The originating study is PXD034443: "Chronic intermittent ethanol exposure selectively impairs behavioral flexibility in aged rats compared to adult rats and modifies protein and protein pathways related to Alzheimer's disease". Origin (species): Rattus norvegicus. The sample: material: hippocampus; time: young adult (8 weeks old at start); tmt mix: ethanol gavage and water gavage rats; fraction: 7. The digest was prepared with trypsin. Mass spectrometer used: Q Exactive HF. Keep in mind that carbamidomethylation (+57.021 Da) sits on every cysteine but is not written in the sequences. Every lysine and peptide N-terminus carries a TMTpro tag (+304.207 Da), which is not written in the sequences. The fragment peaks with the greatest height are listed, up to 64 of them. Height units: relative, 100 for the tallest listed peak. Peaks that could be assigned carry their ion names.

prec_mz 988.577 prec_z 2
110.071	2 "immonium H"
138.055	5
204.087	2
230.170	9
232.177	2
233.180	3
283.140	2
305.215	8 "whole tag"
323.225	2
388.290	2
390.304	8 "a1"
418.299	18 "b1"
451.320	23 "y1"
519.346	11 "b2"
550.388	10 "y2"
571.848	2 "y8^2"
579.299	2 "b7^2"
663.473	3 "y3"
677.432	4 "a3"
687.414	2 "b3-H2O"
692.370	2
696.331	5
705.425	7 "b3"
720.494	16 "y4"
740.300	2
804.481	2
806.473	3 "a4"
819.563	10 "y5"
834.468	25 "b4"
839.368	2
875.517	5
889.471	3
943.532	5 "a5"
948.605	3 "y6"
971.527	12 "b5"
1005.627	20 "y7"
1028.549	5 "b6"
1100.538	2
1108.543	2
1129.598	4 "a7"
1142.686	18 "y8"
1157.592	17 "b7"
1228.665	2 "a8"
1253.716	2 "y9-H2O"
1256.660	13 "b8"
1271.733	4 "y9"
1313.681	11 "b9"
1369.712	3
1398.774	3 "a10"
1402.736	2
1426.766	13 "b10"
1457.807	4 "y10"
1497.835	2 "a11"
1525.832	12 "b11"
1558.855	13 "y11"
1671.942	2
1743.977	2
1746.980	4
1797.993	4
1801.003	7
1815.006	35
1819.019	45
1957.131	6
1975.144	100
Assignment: ITWEHGEVGLVK (prob. 0.99)
Chemical formula: C79[13C]14H148N18[15N]4O24
Explained intensity: 54%
From protein: Semaphorin-4D (Sema4d, A0A8I6G5Q1)
Species: Rattus norvegicus
Measured neutral mass: 1975.139 Da